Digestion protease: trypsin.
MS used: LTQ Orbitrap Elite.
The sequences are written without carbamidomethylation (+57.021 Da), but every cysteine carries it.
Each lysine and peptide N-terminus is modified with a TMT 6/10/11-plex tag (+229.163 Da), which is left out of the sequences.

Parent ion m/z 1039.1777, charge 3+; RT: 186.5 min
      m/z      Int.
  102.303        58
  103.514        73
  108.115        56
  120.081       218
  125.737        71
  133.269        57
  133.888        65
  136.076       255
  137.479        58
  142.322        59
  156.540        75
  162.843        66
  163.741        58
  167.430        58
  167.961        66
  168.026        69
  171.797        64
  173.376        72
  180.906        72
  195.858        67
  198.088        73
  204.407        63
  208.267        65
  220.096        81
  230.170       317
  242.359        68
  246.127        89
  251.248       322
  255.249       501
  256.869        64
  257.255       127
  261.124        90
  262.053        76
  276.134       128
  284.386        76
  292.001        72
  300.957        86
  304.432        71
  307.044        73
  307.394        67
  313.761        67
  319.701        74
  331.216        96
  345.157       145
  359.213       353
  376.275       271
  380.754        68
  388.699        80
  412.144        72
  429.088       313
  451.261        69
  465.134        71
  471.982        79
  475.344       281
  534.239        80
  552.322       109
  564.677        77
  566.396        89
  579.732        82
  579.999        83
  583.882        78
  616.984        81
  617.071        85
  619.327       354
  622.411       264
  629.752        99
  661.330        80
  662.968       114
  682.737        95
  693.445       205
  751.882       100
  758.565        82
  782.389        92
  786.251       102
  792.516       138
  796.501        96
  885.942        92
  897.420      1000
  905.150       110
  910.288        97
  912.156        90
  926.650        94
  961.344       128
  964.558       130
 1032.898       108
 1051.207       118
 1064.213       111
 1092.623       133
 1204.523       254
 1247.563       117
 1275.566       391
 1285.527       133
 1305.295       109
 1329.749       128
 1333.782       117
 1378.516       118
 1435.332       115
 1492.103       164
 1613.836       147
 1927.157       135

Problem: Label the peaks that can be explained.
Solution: y1 +K = 376.28; y2 +V = 475.34; y3 +F = 622.41; y4 +A = 693.45; y5 +V = 792.52; y7 +GD = 964.56; y9 +GA = 1092.62; b1 +E = 359.21; b3 +PY = 619.33; b4 +Y = 782.39; b5 +D = 897.42; b8 +YSG = 1204.52; b9 +A = 1275.57; a1 = 331.22; int. GAF = 276.13; int. CLA = 345.16; immonium F = 120.08; immonium Y = 136.08; tag ion = 230.17

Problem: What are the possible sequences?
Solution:
1) EPYYDYSGAFQCLAEGAGDVAFVK - confident, 99%

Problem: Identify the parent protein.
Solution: Serotransferrin (A0A3Q2DRA0), residues 195 to 218.

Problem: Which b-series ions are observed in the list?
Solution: b1, b3, b4, b5, b8 and b9.